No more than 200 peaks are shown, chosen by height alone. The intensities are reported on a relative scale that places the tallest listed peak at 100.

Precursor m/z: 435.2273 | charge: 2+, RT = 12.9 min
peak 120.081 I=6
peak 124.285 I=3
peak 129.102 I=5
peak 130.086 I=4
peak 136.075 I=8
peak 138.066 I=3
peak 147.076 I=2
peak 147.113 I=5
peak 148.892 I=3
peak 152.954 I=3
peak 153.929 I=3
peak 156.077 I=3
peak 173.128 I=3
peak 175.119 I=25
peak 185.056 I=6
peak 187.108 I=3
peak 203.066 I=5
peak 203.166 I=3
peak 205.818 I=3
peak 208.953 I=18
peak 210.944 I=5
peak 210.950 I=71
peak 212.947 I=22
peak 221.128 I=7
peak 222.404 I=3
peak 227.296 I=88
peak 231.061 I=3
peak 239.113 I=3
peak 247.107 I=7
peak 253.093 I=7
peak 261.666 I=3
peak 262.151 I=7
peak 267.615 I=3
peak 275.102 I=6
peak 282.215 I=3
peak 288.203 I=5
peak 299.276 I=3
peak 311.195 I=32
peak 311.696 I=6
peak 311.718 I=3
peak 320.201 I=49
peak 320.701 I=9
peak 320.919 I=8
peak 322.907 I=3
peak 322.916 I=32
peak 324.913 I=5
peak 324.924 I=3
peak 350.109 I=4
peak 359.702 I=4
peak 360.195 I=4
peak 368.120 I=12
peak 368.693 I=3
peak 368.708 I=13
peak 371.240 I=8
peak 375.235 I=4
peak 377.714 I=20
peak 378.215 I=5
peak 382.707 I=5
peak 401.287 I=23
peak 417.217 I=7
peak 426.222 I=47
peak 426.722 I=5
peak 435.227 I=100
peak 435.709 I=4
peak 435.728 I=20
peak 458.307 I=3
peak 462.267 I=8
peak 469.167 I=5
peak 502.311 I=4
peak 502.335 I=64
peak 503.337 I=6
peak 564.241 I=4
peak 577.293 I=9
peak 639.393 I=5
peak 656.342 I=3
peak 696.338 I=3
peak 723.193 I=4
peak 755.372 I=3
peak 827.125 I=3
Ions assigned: 175.12 y1 +R | 288.20 y2 +I | 401.29 y3 +L | 502.34 y4 +T | 639.39 y5 +H | 320.20 y5++ | 377.71 y6++ +D | 231.06 b2 +DD | 368.12 b3 +H | 469.17 b4 +T | 311.20 y5-H2O++ | 368.71 y6-H2O++ | 350.11 b3-H2O | 564.24 b5-H2O | 203.07 a2 | 426.22 prec-H2O++ | 435.23 prec++ | 239.11 int(HT) | 253.09 int(DH) | 311.70 y5-H2O++ 13C | 320.70 y5++ 13C | 378.22 y6++ 13C | 426.72 prec-H2O++ 13C | 435.73 prec++ 13C | 503.34 y4 13C
Best match: DDHTLIR
Estimated probability: 99%
Not ruled out: none close
Mods: none; Calculated mass: 868.4403 Da; Intensity explained: 52%; Source protein: Annexin A5 (ANXA5, P08758); Precursor neutral mass: 868.440 Da; Specificity: one end was not made by the enzyme

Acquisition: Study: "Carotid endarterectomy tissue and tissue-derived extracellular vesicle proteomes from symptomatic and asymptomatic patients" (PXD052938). Species of origin: Homo sapiens. Proteolysis was carried out with trypsin. Acquisition: HCD on Orbitrap Exploris 480.